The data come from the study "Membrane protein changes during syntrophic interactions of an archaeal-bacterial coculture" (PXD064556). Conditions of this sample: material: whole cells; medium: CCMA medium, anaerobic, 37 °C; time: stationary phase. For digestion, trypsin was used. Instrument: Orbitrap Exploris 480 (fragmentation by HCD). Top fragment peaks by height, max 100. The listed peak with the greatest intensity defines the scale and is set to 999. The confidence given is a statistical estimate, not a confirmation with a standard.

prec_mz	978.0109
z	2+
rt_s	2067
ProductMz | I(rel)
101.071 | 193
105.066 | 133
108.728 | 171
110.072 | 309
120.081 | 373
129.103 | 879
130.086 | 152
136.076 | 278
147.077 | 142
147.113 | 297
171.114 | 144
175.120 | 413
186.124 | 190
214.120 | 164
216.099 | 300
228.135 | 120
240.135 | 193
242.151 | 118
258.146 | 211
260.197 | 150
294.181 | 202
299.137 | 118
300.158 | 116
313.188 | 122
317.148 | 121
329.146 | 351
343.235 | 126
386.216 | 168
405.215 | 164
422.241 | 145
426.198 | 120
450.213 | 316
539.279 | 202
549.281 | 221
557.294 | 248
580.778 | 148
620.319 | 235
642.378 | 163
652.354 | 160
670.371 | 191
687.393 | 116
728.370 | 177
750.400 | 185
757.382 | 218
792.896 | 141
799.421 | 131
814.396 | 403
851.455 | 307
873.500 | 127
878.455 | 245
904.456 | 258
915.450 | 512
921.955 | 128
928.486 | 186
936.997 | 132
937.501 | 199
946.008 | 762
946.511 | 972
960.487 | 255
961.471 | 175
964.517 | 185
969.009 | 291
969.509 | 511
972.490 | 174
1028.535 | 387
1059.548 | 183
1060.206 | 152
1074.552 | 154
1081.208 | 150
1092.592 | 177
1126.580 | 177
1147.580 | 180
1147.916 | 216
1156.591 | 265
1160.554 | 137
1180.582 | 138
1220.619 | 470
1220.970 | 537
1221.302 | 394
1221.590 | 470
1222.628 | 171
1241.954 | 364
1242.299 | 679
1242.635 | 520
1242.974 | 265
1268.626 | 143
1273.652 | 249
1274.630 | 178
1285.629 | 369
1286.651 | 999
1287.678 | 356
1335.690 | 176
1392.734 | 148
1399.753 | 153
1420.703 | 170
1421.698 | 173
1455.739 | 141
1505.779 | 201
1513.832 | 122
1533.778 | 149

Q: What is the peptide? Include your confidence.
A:
- LSGLEGLEQLTGHAVGM(+15.99)AR (prob. 99%)

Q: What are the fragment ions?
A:
101.07 → imm Q
110.07 → imm H
175.12 → y1
228.14 → int AVG
240.14 → b3-H2O
258.15 → b3
300.16 → int GLE
386.22 → y4-CH4SO
450.21 → y4
539.28 → b6-H2O
549.28 → y5
557.29 → b6
620.32 → y6
642.38 → a7
670.37 → b7
728.37 → y14(2+)
750.40 → y8-CH4SO
757.38 → y7
792.90 → y15(2+)
799.42 → b8
814.40 → y8
851.46 → y9-CH4SO
915.45 → y9
946.01 → prec-CH4SO(2+)
946.51 → prec-CH4SO(2+) iso1
969.01 → prec-H2O(2+)
969.51 → prec-H2O(2+) iso1
1028.54 → y10
1092.59 → y11-CH4SO
1156.59 → y11
1285.63 → y12
1335.69 → b13
1455.74 → y14
1505.78 → b15